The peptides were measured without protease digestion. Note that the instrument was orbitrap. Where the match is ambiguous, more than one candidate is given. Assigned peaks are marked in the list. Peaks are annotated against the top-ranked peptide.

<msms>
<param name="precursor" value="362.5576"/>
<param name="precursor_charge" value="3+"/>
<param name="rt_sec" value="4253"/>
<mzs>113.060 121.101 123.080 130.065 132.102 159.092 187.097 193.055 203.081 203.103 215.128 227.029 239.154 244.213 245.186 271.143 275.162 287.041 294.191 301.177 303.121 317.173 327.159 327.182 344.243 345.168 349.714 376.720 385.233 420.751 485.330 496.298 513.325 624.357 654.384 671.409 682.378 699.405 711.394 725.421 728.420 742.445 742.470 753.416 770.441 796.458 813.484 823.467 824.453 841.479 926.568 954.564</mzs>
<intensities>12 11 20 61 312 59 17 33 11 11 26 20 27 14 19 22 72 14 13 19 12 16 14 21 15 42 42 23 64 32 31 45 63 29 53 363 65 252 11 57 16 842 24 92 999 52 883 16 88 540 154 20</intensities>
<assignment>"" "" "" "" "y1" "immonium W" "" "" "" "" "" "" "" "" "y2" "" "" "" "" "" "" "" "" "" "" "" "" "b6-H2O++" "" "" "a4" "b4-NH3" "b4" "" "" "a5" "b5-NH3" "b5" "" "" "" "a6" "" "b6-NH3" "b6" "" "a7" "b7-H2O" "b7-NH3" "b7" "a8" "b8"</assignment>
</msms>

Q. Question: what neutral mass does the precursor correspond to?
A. First m/z − 1.00728, then × 3: 1084.651 Da.

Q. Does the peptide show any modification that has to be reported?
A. The answer is no.

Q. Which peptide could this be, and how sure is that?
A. RRLSWAALL (almost certain)

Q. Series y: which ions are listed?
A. y1 and y2.

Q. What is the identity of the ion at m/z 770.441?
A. The peak at m/z 770.441 is the ion b6, which here means the first 6 residues (RRLSWA), charge 1+.

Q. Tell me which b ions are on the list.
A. b4, b5, b6, b7 and b8.